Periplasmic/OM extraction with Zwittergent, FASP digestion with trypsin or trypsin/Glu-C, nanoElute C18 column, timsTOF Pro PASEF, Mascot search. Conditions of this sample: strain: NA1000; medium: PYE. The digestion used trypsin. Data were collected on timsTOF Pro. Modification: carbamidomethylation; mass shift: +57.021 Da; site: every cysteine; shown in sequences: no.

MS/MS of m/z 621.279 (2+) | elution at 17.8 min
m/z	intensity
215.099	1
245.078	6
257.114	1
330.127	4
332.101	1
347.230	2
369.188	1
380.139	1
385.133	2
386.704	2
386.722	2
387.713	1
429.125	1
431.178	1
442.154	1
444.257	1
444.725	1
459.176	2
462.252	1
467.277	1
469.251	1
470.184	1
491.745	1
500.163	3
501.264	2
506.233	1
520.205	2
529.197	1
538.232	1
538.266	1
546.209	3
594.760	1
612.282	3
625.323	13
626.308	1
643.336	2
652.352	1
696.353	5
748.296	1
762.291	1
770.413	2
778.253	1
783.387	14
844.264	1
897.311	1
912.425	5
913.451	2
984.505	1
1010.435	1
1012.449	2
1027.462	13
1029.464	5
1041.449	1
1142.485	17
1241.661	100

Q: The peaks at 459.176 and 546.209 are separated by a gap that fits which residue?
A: Subtraction gives 87.033, which matches the residue mass of serine (S) (87.032).

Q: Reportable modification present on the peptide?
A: Modifications to report: none.

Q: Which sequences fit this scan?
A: VDDESAYDTVK
Estimated probability: 99%

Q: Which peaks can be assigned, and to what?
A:
- 215.099: b2
- 330.127: b3
- 347.230: y3
- 431.178: a4
- 459.176: b4
- 462.252: y4
- 546.209: b5
- 612.282: precursor-H2O²⁺
- 625.323: y5
- 696.353: y6
- 762.291: b7-H2O
- 783.387: y7
- 912.425: y8
- 1010.435: y9-NH3
- 1027.462: y9
- 1142.485: y10

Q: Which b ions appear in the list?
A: b2, b3, b4 and b5.

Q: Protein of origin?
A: TonB-dependent receptor (CCNA_03249, A0A0H3CBW4), residues 633 to 643.